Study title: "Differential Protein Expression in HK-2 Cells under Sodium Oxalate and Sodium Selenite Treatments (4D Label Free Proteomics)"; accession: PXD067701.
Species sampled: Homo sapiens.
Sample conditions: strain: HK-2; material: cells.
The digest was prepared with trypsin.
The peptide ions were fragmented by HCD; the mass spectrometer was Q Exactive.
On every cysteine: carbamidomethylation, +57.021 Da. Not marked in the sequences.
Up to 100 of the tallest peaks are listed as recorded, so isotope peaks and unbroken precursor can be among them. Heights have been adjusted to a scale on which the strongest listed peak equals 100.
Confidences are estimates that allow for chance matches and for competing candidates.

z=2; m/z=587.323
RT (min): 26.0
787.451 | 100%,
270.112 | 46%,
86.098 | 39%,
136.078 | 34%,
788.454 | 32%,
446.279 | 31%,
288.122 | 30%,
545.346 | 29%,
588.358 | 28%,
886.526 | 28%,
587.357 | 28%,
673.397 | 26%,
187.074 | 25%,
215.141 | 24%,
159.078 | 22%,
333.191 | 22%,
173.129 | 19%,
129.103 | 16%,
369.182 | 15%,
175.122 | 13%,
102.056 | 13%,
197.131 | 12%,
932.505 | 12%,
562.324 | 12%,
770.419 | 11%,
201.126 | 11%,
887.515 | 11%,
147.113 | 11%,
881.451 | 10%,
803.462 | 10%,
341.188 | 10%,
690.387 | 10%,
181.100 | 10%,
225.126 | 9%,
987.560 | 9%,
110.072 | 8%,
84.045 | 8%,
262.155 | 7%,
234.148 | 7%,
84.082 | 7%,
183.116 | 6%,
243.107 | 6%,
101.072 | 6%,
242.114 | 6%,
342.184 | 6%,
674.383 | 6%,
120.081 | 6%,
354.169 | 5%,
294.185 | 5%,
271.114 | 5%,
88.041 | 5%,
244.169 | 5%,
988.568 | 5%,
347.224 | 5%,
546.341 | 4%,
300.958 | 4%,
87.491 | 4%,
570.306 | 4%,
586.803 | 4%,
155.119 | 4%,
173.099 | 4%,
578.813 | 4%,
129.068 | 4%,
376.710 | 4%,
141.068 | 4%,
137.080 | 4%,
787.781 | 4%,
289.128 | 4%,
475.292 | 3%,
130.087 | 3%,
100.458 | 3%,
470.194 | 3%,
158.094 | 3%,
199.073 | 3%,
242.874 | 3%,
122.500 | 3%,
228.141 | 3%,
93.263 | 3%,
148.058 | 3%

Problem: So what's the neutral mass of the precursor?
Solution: 1172.631 Da, i.e. (m/z − 1.00728) × 2.

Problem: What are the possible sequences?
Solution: DATVNQVLASR
Confidence in the match: 0.99

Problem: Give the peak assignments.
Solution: [(84.045, "immonium Q-NH3"), (86.098, "immonium L/I"), (88.041, "a1"), (101.072, "immonium Q"), (158.094, "y1-NH3"), (159.078, "a2"), (173.129, "int TV-CO"), (175.122, "y1"), (183.116, "int TV-H2O"), (187.074, "b2"), (201.126, "int TV"), (262.155, "y2"), (270.112, "b3-H2O"), (271.114, "b3-H2O 13C"), (288.122, "b3"), (289.128, "b3 13C"), (333.191, "y3"), (369.182, "b4-H2O"), (446.279, "y4"), (545.346, "y5"), (578.813, "p-NH3^2"), (673.397, "y6"), (770.419, "y7-NH3"), (787.451, "y7"), (788.454, "y7 13C"), (886.526, "y8"), (987.560, "y9"), (988.568, "y9 13C")]

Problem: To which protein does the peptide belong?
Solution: Protein disulfide-isomerase A6 (PDIA6, Q15084), residues 221 to 231.

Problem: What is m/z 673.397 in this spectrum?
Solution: m/z 673.397 is identified as y6, representing the last 6 residues (QVLASR), charge 1+.

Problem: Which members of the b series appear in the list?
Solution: b2 and b3.

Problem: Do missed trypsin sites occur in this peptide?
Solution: No missed cleavages.